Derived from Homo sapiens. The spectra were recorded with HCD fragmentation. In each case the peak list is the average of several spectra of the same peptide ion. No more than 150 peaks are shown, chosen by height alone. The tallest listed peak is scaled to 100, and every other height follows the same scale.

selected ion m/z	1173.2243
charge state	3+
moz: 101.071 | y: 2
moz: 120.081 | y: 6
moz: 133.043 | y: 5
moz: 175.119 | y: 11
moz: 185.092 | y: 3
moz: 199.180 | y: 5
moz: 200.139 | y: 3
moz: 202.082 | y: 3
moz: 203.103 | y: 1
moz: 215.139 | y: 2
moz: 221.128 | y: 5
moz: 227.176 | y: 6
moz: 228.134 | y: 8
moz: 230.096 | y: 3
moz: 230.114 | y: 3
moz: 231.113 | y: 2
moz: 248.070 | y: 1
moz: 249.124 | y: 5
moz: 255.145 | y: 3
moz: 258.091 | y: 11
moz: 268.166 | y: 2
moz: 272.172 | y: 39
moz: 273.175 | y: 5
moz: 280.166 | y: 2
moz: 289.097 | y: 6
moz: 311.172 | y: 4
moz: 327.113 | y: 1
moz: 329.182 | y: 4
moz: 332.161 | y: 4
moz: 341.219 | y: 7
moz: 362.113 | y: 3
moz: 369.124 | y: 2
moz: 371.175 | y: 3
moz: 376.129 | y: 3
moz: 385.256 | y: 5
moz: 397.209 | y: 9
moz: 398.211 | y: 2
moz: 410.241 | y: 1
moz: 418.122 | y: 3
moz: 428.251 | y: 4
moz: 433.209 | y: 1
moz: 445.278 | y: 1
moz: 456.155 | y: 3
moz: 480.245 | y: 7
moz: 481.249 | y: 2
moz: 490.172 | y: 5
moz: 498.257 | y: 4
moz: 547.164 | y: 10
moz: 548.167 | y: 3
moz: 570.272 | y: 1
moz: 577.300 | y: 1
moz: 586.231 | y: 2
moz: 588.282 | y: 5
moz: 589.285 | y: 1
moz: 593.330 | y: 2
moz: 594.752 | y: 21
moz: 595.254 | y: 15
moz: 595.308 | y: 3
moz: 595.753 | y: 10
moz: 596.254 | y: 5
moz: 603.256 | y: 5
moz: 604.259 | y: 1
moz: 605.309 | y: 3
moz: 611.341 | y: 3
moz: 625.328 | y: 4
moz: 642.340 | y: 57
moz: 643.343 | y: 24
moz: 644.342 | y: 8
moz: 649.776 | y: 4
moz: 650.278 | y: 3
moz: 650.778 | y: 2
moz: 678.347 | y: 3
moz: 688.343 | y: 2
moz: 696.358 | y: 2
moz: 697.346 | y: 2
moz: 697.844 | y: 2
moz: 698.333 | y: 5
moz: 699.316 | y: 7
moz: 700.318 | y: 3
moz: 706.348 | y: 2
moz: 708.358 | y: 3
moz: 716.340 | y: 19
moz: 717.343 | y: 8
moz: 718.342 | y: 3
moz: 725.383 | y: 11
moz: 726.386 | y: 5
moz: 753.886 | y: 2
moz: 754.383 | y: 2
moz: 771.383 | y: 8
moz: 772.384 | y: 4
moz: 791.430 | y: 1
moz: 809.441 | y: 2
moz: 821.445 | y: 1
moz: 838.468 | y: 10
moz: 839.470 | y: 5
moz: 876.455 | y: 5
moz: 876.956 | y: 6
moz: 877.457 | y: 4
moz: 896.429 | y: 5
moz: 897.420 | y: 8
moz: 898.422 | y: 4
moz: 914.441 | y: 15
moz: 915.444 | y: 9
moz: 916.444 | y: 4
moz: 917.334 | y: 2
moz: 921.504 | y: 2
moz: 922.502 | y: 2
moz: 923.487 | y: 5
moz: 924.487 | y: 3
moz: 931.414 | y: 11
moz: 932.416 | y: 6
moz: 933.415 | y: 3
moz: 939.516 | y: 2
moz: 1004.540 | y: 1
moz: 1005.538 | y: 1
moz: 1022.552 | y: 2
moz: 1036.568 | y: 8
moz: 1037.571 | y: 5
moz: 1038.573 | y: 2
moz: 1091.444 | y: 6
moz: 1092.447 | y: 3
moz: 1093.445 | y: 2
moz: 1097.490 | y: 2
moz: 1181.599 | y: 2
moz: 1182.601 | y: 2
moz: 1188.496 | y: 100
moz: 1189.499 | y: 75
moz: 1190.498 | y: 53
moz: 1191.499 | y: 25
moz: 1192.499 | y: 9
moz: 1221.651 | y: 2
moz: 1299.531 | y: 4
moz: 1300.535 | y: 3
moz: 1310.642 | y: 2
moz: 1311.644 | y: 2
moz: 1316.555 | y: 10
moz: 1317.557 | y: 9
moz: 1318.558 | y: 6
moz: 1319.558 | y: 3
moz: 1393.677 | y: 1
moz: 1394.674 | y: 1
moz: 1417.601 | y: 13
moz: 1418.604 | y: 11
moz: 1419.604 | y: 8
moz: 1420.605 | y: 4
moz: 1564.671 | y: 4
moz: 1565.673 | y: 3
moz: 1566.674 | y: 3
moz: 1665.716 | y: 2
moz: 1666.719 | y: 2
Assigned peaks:
175.119	y1 +R
272.172	y2 +P
385.256	y3 +L
642.340	y5 +PC[Carbamidomethyl]
771.383	y6 +E
931.414	y7 +C[Carbamidomethyl]
1091.444	y8 +C[Carbamidomethyl]
1188.496	y9 +P
594.752	y9(2+)
1316.555	y10 +Q
1417.601	y11 +T
1564.671	y12 +F
1665.716	y13 +T
227.176	b2 +LL
341.219	b3 +N
428.251	b4 +S
588.282	b5 +C[Carbamidomethyl]
716.340	b6 +Q
914.441	b8 +PT
1181.599	b11 +PGL
1310.642	b12 +E
255.145	y2-NH3
1299.531	y10-NH3
649.776	y10-H2O(2+)
410.241	b4-H2O
570.272	b5-H2O
698.333	b6-H2O
699.316	b6-NH3
896.429	b8-H2O
897.420	b8-NH3
1393.677	b13-H2O
199.180	a2
688.343	a6
185.092	internal TT-H2O
200.139	internal LN-CO
202.082	internal NS
203.103	internal TT
215.139	internal TL
221.128	internal TF-CO
228.134	internal LN
230.096	internal PC[Carbamidomethyl]-CO
230.114	internal TQ
231.113	internal TF-H2O
248.070	internal SC[Carbamidomethyl]
249.124	internal TF
258.091	internal PC[Carbamidomethyl]
268.166	internal PGL
289.097	internal C[Carbamidomethyl]Q
311.172	internal TLN-H2O
329.182	internal TLN
362.113	internal NSC[Carbamidomethyl]
371.175	internal PC[Carbamidomethyl]L
376.129	internal SC[Carbamidomethyl]Q
397.209	internal PGLE
418.122	internal PC[Carbamidomethyl]C[Carbamidomethyl]
490.172	internal NSC[Carbamidomethyl]Q
498.257	internal PGLET
547.164	internal PC[Carbamidomethyl]C[Carbamidomethyl]E
595.308	internal PTPGLE
611.341	internal PGLETL
101.071	immonium Q
120.081	immonium F
133.043	immonium C(cam)
273.175	y2+i
398.211	internal PGLE+i
548.167	internal PC[Carbamidomethyl]C[Carbamidomethyl]E+i
589.285	b5+i
595.254	y9(2+)+i
595.753	y9(2+)+2i
596.254	y9(2+)+3i
643.343	y5+i
644.342	y5+2i
650.278	y10-H2O(2+)+i
650.778	y10-H2O(2+)+2i
700.318	b6-NH3+i
717.343	b6+i
718.342	b6+2i
772.384	y6+i
898.422	b8-NH3+i
915.444	b8+i
916.444	b8+2i
932.416	y7+i
933.415	y7+2i
1092.447	y8+i
1093.445	y8+2i
1182.601	b11+i
1189.499	y9+i
1190.498	y9+2i
1191.499	y9+3i
1300.535	y10-NH3+i
1311.644	b12+i
1317.557	y10+i
1318.558	y10+2i
1319.558	y10+3i
1394.674	b13-H2O+i
1418.604	y11+i
1419.604	y11+2i
1420.605	y11+3i
1565.673	y12+i
1566.674	y12+2i
1666.719	y13+i
Candidate: LLNSC[Carbamidomethyl]QPTPGLETLNLTTFTQPC[Carbamidomethyl]C[Carbamidomethyl]EPC[Carbamidomethyl]LPR
Confidence in the match: 99%
Alternative assignments: n/a
Theoretical neutral mass: 3516.6510 Da; Explained intensity: 84%; Bonds covered: 20 of 29; Order not fixed by the main ion series: P7-T8, P9-L11, T13-T17, P26-C27